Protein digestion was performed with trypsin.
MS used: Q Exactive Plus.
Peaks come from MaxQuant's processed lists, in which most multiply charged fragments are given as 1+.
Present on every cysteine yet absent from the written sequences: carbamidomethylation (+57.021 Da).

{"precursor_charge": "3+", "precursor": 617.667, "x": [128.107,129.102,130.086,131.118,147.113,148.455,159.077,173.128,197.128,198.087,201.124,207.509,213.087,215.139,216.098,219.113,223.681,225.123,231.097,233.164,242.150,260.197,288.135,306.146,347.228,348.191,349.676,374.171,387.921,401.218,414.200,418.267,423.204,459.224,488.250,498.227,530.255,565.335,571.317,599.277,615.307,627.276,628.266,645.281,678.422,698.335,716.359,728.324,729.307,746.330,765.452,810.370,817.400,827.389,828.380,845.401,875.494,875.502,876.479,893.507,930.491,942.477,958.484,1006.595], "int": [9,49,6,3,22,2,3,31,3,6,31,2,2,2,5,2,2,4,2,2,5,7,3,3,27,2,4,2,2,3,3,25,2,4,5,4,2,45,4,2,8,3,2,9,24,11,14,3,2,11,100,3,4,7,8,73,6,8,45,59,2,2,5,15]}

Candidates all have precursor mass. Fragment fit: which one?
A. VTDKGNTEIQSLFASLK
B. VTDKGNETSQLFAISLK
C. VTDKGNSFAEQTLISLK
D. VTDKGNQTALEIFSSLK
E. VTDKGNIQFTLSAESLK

Answer: A

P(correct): 0.99
Assigned peaks: [(765.452, "y7"), (845.401, "b8"), (893.507, "y8"), (129.102, "y1-H2O"), (565.335, "y5"), (173.128, "a2"), (201.124, "b2"), (347.228, "y3"), (418.267, "y4"), (678.422, "y6"), (147.113, "y1"), (1006.595, "y9"), (716.359, "b7"), (615.307, "b6"), (875.502, "y8-H2O"), (828.380, "b8-NH3"), (827.389, "b8-H2O"), (260.197, "y2"), (198.087, "int. NT-H2O"), (130.086, "y1-NH3"), (242.150, "int. IQ"), (216.098, "int. NT"), (958.484, "b9"), (349.676, "b7-H2O²⁺"), (159.077, "int. AS"), (306.146, "int. FAS"), (288.135, "int. FAS-H2O"), (414.200, "b8-H2O²⁺"), (401.218, "int. KGNT"), (213.087, "int. TE-H2O"), (348.191, "int. SLF"), (930.491, "a9"), (219.113, "int. FA"), (231.097, "int. TE"), (423.204, "b8²⁺")]